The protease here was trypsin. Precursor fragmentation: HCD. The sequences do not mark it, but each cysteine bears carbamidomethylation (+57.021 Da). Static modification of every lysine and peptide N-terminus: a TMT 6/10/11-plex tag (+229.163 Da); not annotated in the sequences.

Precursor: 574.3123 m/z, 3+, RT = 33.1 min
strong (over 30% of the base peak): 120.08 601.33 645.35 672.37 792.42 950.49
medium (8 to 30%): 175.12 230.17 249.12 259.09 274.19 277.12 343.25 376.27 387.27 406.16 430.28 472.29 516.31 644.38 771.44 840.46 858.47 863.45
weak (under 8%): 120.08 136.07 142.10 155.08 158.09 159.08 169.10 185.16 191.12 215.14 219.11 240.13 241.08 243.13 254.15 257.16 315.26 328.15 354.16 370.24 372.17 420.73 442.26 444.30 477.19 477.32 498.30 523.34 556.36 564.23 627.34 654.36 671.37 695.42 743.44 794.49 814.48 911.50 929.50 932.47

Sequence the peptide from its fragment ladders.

Precursor m/z 574.3123, charge 3+, neutral mass 1719.915 Da.

The y series goes from the C-terminus, and its starting value is water plus a proton (19.018):
y1 175.12: +156.10 = R
y2 274.19: +99.07 = V
y3 387.27: +113.08 = L/I
y4 516.31: +129.04 = E
y5 645.35: +129.04 = E
y6 792.42: +147.07 = F
y7 863.45: +71.03 = A
y8 950.49: +87.04 = S
Spacing between the final y ion and MH+: 770.43 = an unread stretch

b series, read from the N-terminus, starting from a proton (1.007):
b1 343.25: +342.24 = L/I with the terminal +229.16
b2 472.29: +129.04 = E
b3 601.33: +129.04 = E
b4 672.37: +71.04 = A
b5 771.44: +99.07 = V
b6 858.47: +87.03 = S
b7 929.50: +71.03 = A

Matched to IEEAVSAFEELVR, 1719.925 Da calc. Note that the steps do not separate L from I.

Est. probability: 99%
What each peak is:
y1 175.12
y2 274.19
y3 387.27
y4 516.31
y5 645.35
y6 792.42
y7 863.45
y8 950.49
b1 343.25
b2 472.29
b3 601.33
b4 672.37
b5 771.44
b6 858.47
b7 929.50
y1-NH3 158.09
y2-NH3 257.16
y3-NH3 370.24
y4-H2O 498.30
y5-H2O 627.34
y8-H2O 932.47
b4-H2O 654.36
b6-H2O 840.46
b7-H2O 911.50
a1 315.26
a2 444.30
a4 644.38
a5 743.44
internal SA 159.08
internal AF-CO 191.12
internal EL-CO 215.14
internal AF 219.11
internal EE-H2O 241.08
internal EL 243.13
internal FE-CO 249.12
internal EE 259.09
internal FE 277.12
internal EEL-H2O 354.16
internal EEL 372.17
internal FEE 406.16
internal AFEE 477.19
imm. F 120.08
tag ion 230.17